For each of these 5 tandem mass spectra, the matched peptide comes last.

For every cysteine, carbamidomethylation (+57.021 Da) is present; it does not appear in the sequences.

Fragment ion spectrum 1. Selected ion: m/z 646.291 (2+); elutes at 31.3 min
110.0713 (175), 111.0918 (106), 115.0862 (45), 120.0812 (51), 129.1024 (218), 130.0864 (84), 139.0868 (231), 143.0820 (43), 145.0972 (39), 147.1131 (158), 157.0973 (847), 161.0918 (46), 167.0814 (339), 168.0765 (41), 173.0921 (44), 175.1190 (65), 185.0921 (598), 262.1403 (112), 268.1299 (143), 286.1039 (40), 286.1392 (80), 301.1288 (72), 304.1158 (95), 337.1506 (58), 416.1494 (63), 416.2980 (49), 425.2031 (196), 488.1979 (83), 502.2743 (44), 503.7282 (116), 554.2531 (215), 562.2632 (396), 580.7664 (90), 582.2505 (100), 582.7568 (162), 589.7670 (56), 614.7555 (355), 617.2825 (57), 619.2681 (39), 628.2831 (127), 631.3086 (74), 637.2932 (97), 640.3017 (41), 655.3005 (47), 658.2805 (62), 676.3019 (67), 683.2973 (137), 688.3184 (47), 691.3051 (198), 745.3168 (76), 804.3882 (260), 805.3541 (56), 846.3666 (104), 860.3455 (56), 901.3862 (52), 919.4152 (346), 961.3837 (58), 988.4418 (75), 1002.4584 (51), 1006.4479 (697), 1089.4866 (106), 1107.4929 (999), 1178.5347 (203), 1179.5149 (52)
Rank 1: (+42.01)-AATSDLEHYDK [firm]
Residues the ladder does not order: none
Explained peaks: 110.0713 immonium H, 129.1024 y1-H2O+, 130.0864 y1-NH3+, 145.0972 internal AT-CO, 147.1131 y1+, 157.0973 a2+, 167.0814 b2-H2O+, 173.0921 internal AT, 185.0921 b2+, 262.1403 y2+, 268.1299 b3-H2O+, 286.1039 internal TSD-H2O, 286.1392 b3+, 301.1288 internal HY, 304.1158 internal TSD, 337.1506 y5-H2O++, 425.2031 y3+, 488.1979 b5+, 503.7282 y8++, 554.2531 y9++, 562.2632 y4+, 580.7664 y10-H2O++, 589.7670 y10++, 637.2932 precursor-H2O++, 691.3051 y5+, 804.3882 y6+, 919.4152 y7+, 988.4418 y8-H2O+, 1006.4479 y8+, 1089.4866 y9-H2O+, 1107.4929 y9+, 1178.5347 y10+

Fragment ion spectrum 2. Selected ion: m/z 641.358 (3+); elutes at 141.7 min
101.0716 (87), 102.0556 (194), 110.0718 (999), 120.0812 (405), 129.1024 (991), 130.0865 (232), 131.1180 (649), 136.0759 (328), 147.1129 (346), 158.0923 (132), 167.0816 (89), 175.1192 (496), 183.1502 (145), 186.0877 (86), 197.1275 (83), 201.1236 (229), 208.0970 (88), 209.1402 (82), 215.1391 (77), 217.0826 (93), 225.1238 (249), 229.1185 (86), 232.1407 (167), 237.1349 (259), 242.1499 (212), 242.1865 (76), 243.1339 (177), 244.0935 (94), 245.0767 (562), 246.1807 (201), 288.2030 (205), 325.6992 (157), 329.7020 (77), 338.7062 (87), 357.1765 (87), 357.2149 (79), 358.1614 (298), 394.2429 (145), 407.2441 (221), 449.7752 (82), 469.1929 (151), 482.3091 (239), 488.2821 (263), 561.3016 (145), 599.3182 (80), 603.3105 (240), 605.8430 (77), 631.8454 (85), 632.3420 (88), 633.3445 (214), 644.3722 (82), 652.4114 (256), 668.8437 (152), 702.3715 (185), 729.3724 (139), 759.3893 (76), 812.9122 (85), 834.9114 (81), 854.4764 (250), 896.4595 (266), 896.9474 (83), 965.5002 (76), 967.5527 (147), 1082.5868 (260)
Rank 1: LQN(+0.98)EILKDLSDGIHVVK [good]; alternatively LQ(+0.98)NEILKDLSDGIHVVK [speculative]
Residues the ladder does not order: L1-Q2, E4-L6, S10-D11, G12-I13, H14-V15
Explained peaks (top candidate): 101.0716 immonium Q, 102.0556 immonium E, 110.0718 immonium H, 129.1024 y1-H2O+, 130.0865 y1-NH3+, 147.1129 y1+, 225.1238 b2-NH3+, 242.1499 b2+, 246.1807 y2+, 357.1765 b3+, 357.2149 internal LKD, 358.1614 internal N(+0.98)EI, 469.1929 b4-NH3+, 482.3091 y4+, 605.8430 y11++, 652.4114 y6+, 854.4764 y8+, 967.5527 y9+, 1082.5868 y10+

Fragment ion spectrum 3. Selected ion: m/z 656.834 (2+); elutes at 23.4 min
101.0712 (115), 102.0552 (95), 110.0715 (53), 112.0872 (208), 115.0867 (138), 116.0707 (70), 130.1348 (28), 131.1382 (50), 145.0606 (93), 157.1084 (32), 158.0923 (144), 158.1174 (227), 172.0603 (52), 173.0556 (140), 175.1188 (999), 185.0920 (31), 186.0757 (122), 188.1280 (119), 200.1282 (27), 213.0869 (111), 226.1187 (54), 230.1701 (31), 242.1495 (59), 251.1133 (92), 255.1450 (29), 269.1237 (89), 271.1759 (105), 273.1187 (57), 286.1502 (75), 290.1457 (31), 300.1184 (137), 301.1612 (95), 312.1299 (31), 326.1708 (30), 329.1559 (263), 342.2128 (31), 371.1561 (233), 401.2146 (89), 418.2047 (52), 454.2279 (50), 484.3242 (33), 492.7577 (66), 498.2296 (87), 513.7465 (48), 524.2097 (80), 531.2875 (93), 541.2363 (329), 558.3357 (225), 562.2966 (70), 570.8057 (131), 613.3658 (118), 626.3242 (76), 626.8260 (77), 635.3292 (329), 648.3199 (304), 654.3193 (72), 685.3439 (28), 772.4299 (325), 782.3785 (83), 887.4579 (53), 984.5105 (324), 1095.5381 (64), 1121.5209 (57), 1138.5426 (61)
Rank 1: (+43.01)-ERPDLQLQDR [firm]
Residues the ladder does not order: none
Explained peaks: 101.0712 immonium Q, 102.0552 immonium E, 112.0872 immonium R-NH3, 145.0606 a1+, 157.1084 y1-H2O+, 158.0923 y1-NH3+, 173.0556 b1+, 175.1188 y1+, 185.0920 internal PD-CO, 213.0869 internal PD, 242.1495 internal LQ, 273.1187 y2-NH3+, 290.1457 y2+, 301.1612 a2+, 312.1299 b2-NH3+, 326.1708 internal PDL, 329.1559 b2+, 418.2047 y3+, 454.2279 internal PDLQ, 492.7577 y8++, 524.2097 b4-NH3+, 531.2875 y4+, 541.2363 b4+, 562.2966 y9-NH3++, 570.8057 y9++, 626.3242 a5+, 648.3199 precursor-NH3++, 654.3193 b5+, 772.4299 y6+, 782.3785 b6+, 887.4579 y7+, 984.5105 y8+, 1121.5209 b9-NH3+, 1138.5426 b9+

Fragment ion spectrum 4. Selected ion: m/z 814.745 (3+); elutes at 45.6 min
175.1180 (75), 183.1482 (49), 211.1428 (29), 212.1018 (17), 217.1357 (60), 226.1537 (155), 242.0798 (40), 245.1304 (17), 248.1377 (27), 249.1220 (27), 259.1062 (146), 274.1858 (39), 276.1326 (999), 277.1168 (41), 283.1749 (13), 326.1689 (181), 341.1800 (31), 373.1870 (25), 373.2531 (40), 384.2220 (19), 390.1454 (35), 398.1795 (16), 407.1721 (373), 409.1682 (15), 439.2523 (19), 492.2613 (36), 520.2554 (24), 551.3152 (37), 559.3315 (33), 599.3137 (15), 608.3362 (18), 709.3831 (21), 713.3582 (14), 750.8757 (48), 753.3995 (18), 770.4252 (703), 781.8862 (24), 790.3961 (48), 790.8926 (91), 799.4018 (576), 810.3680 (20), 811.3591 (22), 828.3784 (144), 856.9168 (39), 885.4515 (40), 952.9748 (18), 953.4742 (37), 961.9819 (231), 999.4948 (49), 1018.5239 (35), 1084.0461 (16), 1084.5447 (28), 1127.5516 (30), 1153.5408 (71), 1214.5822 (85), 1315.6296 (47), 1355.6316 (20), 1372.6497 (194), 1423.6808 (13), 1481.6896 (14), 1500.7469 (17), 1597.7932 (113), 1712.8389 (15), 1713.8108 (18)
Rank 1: FQMIPLDPKGTSQNDPNWVVR [firm]
Residues the ladder does not order: F1-Q2, P5-L6, P16-N17
Explained peaks: 175.1180 y1+, 183.1482 internal IP-CO, 211.1428 internal IP, 212.1018 internal PN, 217.1357 internal MI-CO, 226.1537 internal PK, 245.1304 internal MI, 248.1377 a2+, 259.1062 b2-NH3+, 274.1858 y2+, 276.1326 b2+, 283.1749 internal PKG, 326.1689 internal PLD, 341.1800 internal DPK, 373.1870 internal QMI, 373.2531 y3+, 384.2220 internal PKGT, 390.1454 b3-NH3+, 398.1795 internal PNW, 407.1721 b3+, 439.2523 internal IPLD, 492.2613 a4+, 520.2554 b4+, 551.3152 internal PLDPK, 559.3315 y4+, 599.3137 internal PKGTSQ, 608.3362 internal PLDPKG, 713.3582 b6-NH3+, 750.8757 y13++, 753.3995 y6-NH3+, 770.4252 y6+, 790.3961 y14-H2O++, 790.8926 y14-NH3++, 799.4018 y14++, 828.3784 b15-NH3++, 856.9168 y15++, 885.4515 y7+, 952.9748 y17-H2O++, 953.4742 y17-NH3++, 961.9819 y17++, 999.4948 y8+, 1018.5239 y18++, 1084.0461 y19++, 1084.5447 y19++ iso1, 1127.5516 y9+, 1214.5822 y10+, 1315.6296 y11+, 1355.6316 y12-NH3+, 1372.6497 y12+, 1500.7469 y13+, 1597.7932 y14+

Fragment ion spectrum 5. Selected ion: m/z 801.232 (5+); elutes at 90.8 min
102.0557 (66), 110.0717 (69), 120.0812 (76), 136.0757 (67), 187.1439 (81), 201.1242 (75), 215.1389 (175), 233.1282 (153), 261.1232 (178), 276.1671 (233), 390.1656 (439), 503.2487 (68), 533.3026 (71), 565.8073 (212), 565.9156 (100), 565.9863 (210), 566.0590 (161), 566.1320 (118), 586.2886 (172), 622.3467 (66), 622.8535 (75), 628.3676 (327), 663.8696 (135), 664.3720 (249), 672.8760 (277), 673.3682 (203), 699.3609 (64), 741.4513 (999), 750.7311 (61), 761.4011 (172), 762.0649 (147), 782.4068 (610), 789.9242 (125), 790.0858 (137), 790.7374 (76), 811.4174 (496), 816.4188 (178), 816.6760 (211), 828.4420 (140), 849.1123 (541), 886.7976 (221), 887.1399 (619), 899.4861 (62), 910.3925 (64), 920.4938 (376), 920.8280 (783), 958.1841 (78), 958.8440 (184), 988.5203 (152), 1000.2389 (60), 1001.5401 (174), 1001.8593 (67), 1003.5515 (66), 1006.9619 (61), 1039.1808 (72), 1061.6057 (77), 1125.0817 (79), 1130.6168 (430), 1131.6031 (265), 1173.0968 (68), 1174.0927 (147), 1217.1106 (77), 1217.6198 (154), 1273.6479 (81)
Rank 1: KGELSIIPYEITLLSPCLHM(+15.99)LPHLHFGLKDKETR [good]
Residues the ladder does not order: K1-I6, P8-E10, P16-H23, L24-D30, K31-E32, T33-R34
Explained peaks: 102.0557 immonium E, 110.0717 immonium H, 120.0812 immonium F, 136.0757 immonium Y, 187.1439 internal IT-CO, 201.1242 internal LS, 215.1389 internal IT, 233.1282 internal PY-CO, 261.1232 internal PY, 276.1671 y2+, 390.1656 internal PYE, 503.2487 internal IPYE, 533.3026 y4+, 565.8073 b10++, 622.3467 b11++, 622.8535 b11++ iso1, 628.3676 b6+, 663.8696 b12-H2O++, 672.8760 b12++, 741.4513 b7+, 782.4068 y19+++, 811.4174 y20+++, 849.1123 y21+++, 887.1399 b23+++, 920.4938 y23+++, 920.8280 y23+++ iso1, 958.1841 y24+++, 1130.6168 b10+, 1173.0968 y19++

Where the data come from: The sample was sourced from Homo sapiens. Digested with trypsin. Method used for fragmentation: HCD.